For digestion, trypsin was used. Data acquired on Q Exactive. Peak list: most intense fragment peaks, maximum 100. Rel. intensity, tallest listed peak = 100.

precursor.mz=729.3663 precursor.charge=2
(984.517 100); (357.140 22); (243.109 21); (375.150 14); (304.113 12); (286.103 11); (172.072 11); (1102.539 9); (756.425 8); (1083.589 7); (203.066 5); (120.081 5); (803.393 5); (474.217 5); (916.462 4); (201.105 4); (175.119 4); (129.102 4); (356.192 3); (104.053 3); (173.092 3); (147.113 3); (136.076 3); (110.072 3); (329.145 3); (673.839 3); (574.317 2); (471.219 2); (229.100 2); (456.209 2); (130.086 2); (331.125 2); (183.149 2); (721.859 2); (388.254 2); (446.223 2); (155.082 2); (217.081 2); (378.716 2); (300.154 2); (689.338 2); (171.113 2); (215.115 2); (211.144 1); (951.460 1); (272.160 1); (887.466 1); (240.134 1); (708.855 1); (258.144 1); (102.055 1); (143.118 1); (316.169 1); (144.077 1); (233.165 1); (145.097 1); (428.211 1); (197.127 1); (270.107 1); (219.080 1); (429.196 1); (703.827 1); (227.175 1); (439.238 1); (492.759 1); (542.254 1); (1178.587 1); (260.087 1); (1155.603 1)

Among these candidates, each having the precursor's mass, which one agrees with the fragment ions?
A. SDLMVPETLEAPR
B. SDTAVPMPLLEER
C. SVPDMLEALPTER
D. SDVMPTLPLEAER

SDTAVPMPLLEER (B).

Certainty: near certain
Interpreted peaks:
ion	m/z
imm. E	102.06
imm. M	104.05
int(AV-CO)	143.12
int(TA-CO)	145.10
int(TA-H2O)	155.08
int(AV)	171.11
int(TA)	173.09
y(1)	175.12
int(PL-CO)	183.15
int(VP)	197.13
int(PM-CO)	201.11
b(2)	203.07
int(PL)	211.14
int(DT)	217.08
int(LL)	227.18
int(PM)	229.10
int(TAV)	272.16
b(3)-H2O	286.10
b(3)	304.11
b(4)-H2O	357.14
b(4)	375.15
y(6)++	378.72
int(PMPL)	439.24
a(5)	446.22
b(5)-H2O	456.21
b(5)	474.22
y(8)++	492.76
y(6)	756.43
y(7)	887.47
y(8)	984.52
y(9)	1083.59